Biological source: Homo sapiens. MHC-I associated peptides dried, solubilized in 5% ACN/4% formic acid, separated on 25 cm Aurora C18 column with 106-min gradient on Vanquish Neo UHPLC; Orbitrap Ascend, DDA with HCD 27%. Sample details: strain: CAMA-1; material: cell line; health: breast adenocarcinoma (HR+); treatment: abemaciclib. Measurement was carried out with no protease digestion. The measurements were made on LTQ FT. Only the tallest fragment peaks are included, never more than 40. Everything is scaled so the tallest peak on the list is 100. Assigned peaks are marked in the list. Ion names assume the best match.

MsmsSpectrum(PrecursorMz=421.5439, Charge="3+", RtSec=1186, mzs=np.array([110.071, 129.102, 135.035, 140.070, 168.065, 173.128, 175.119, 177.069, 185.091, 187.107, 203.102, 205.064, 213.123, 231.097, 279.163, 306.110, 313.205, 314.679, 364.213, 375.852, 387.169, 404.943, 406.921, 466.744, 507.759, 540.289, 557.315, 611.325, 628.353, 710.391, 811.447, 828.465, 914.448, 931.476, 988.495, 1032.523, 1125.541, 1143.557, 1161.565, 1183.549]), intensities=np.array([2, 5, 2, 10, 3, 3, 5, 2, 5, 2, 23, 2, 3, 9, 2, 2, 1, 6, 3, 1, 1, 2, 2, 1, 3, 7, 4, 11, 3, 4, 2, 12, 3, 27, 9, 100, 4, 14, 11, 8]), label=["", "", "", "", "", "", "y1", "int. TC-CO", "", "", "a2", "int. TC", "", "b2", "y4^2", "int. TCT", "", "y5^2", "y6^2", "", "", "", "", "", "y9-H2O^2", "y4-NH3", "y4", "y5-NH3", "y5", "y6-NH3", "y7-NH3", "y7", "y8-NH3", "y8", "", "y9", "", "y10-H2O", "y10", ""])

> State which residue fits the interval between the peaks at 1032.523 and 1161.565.
With a residue mass of 129.043, glutamate (E) matches the gap of 129.042.

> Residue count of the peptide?
Residue count: 11.

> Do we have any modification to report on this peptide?
No modifications to list.

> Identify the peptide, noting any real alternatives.
- TETCTVAPRER, confident

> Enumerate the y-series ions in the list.
y1, y4, y5, y6, y7, y8, y9 and y10.

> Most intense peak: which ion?
That peak, m/z 1032.523, is y9: the last 9 residues (TCTVAPRER), charge 1+.